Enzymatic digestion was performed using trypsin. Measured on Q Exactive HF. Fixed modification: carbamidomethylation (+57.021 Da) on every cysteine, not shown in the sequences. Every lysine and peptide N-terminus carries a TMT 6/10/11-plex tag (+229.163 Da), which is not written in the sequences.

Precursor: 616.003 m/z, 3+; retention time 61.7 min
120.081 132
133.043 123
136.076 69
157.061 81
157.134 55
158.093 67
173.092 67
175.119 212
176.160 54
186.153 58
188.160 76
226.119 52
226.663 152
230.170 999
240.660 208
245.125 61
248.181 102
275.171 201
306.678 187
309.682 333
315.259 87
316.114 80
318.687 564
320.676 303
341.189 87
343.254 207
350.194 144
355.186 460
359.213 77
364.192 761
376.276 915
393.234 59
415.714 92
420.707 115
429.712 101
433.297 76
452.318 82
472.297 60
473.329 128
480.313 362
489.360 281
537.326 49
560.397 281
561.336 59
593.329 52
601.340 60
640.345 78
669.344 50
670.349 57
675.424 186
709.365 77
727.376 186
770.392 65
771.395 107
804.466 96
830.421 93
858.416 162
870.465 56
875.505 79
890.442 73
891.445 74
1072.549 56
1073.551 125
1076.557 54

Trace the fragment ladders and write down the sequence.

Precursor m/z 616.003, charge 3+, neutral mass 1844.987 Da.

y ladder, starting at 19.018 for water plus a proton, read from the C-terminus:
y1 376.276: +357.258 = K(+229.16)
y2 489.360: +113.084 = L/I
y3 560.397: +71.037 = A
y4 675.424: +115.027 = D
y5 804.466: +129.042 = E
y6 875.505: +71.039 = A
Between the last y ion and the whole peptide (MH+): 970.49 = residues left unassigned

Beginning at a proton (1.007), read the b ions from the N-terminus:
b1 343.254: +342.247 = L/I with the terminal +229.16
b2 480.313: +137.059 = H
b3 640.345: +160.032 = C(+57.02)
b4 727.376: +87.031 = S
b5 858.416: +131.040 = M

Joining the ladders at b 858.416 and y 875.505: 113.08 = L/I

The assignment is LHCSMLAEDAIK, and calculation gives its mass as 1844.989 Da. Caveat: nothing in these steps tells L from I.

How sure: 99%
Fragment annotation: y1 376.28 | y2 489.36 | y3 560.40 | y4 675.42 | y5 804.47 | y6 875.51 | b1 343.25 | b2 480.31 | b2++ 240.66 | b3 640.35 | b3++ 320.68 | b4 727.38 | b4++ 364.19 | b5 858.42 | b5++ 429.71 | b4-H2O 709.37 | b4-H2O++ 355.19 | b5-H2O++ 420.71 | a1 315.26 | a2 452.32 | a5 830.42 | internal AED 316.11 | C(cam) immonium 133.04 | tag ion 230.17